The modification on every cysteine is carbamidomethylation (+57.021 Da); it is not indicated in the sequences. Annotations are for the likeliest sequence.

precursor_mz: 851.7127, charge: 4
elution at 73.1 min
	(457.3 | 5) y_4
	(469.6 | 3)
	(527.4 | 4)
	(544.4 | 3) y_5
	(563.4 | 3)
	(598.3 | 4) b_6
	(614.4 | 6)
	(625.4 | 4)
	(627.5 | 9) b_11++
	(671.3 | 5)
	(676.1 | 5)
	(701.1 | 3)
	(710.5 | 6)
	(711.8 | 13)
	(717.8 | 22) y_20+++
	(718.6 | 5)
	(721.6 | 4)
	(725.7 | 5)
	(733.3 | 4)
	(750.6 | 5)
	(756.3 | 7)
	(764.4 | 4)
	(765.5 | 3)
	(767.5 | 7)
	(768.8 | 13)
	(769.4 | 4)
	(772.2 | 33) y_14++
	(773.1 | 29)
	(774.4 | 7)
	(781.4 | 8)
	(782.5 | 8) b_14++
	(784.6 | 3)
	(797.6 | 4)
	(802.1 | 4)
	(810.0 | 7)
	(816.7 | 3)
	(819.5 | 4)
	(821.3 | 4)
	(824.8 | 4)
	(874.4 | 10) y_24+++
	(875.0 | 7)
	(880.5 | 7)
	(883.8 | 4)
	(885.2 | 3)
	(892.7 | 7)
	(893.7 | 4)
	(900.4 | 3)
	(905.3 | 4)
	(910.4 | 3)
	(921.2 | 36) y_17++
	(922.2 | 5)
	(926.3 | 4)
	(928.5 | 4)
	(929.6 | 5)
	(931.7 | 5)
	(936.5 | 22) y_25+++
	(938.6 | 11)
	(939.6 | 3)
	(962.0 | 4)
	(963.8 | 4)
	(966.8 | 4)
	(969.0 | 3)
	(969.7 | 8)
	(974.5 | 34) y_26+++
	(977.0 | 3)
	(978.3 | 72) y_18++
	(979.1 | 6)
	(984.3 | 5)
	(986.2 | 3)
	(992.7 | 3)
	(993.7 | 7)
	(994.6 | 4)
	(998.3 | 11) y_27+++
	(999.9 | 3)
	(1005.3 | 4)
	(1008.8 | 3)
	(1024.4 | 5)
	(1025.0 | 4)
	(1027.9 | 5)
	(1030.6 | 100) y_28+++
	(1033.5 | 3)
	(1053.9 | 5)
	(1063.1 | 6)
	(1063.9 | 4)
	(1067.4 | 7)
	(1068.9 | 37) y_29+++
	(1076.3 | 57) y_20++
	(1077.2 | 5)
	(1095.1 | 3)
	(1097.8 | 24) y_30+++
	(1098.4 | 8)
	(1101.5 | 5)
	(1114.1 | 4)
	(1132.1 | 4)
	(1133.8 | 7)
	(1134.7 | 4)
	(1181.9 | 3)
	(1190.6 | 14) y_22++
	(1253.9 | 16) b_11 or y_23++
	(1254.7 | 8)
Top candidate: LSDPANWLKIDPVNGQITTIAVLDRESPNVK, 99%
Formula: C151H247N41O48
Theoretical neutral mass: 3402.8147 Da
Error: +2.0 ppm
Explained intensity: 55%
Backbone bonds with an ion: 14 of 30

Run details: Species in the dataset: Mus musculus and Rattus norvegicus. Brain or neuron membrane fractions solubilized in CL-91, affinity-purified, run briefly on SDS-PAGE, lanes cut in two sections, in-gel trypsin digest; nanoLC C18, acetic acid/acetonitrile gradient, Orbitrap Elite (CID top10) or Q Exactive HF-X (HCD top25), positive mode. Sample details: material: brain membrane fraction; treatment: affinity purification with anti-RTN4R; method: Orbitrap Elite, CID top10. Peptides were produced with trypsin as the protease. The fragment scans are low resolution (about ±0.5 m/z).